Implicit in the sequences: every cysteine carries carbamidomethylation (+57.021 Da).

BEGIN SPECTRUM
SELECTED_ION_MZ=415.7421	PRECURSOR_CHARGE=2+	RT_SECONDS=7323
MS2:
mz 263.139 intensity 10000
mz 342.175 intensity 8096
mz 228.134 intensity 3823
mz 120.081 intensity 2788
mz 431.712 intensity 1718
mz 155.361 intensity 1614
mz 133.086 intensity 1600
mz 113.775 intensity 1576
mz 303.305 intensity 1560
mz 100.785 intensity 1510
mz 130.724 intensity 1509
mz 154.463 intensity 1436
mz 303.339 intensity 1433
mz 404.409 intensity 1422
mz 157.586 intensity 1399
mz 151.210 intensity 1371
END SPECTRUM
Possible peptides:
* INNIIPF (0.75)
* none of these (0.25)
Measured neutral mass: 829.470 Da
Annotated peaks:
Imm-F 120.08
b2 228.13
y2 263.14
b3 342.18

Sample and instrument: Peptides were produced with trypsin as the protease. Fragmentation: HCD.